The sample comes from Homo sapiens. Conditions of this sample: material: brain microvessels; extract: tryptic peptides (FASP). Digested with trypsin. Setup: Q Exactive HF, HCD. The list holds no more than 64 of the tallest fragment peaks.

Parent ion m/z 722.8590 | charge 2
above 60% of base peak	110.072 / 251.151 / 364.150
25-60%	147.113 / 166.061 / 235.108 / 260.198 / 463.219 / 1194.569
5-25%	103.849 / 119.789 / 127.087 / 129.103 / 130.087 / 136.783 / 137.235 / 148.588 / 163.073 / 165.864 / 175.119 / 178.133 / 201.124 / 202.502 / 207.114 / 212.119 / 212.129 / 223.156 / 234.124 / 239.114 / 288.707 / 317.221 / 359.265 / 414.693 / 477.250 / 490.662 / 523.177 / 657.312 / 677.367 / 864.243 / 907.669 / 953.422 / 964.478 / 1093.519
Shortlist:
1. IHTEASESLC(+57.02)GLK 0.99
PTMs: carbamidomethylation on C10
Molecular formula: C60H101N17O22S
Calculated mass: 1443.7028 Da
Matched intensity: 51%
Cleavages seen: 8 of 12
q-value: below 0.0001
From protein: Metalloproteinase inhibitor 3 (TIMP3, P35625)
Position in protein: 82-94
Measured neutral mass: 1443.703 Da
Fragment matches: 147.113 [y1], 260.198 [y2], 317.221 [y3], 477.250 [y4], 677.367 [y6], 964.478 [y9], 1093.519 [y10], 1194.569 [y11], 251.151 [b2], 129.103 [y1-18], 130.087 [y1-17], 657.312 [y12-18^2+], 223.156 [a2], 201.124 [SL internal], 239.114 [HT internal], 110.072 [H immonium]